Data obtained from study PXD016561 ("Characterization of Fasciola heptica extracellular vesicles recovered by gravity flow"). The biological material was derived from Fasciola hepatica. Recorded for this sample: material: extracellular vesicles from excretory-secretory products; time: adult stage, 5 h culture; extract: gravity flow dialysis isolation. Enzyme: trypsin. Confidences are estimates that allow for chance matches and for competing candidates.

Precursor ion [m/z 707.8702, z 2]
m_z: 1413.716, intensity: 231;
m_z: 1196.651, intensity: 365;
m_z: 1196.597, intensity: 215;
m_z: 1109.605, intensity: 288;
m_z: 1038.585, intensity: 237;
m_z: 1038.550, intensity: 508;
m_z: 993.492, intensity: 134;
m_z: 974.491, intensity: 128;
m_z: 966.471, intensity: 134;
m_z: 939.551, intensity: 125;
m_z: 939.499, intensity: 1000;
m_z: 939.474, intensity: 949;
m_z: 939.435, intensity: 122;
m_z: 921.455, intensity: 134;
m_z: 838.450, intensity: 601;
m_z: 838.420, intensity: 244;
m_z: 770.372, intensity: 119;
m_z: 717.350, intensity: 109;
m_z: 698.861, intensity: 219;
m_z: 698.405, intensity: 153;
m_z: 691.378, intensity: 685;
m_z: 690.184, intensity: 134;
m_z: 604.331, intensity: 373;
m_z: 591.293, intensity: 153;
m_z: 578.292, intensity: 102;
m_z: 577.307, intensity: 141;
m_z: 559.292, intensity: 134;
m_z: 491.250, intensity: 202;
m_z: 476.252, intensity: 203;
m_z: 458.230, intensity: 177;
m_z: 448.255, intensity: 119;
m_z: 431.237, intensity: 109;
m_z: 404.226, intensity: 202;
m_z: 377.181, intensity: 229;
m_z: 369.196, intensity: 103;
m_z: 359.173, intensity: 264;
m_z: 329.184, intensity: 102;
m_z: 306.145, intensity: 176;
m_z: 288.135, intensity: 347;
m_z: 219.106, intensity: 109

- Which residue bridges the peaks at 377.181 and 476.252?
  For a gap of 99.071, the match is valine (V), with residue mass 99.068.

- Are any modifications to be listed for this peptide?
  No modification to report.

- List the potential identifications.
  AFSAVTFSLSATGR
Estimated confidence: high

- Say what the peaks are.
  b3-18 at 288.135, b3 at 306.145, b4-18 at 359.173, b4 at 377.181, y4 at 404.226, a5 at 448.255, b5 at 476.252, y5 at 491.250, b6-18 at 559.292, b6 at 577.307, y6 at 604.331, y7 at 691.378, p-18^2+ at 698.861, y8 at 838.450, y9 at 939.499, b10-18 at 993.492, y10 at 1038.550, y11 at 1109.605

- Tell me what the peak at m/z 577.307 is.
  mz=577.307; ion=b6; description=the first 6 residues (AFSAVT), charge 1+

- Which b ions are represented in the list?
  b3, b4, b5 and b6.

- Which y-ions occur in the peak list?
  y4, y5, y6, y7, y8, y9, y10 and y11.

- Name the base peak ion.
  You are looking at y9 at m/z 939.499, which corresponds to the last 9 residues (TFSLSATGR), charge 1+.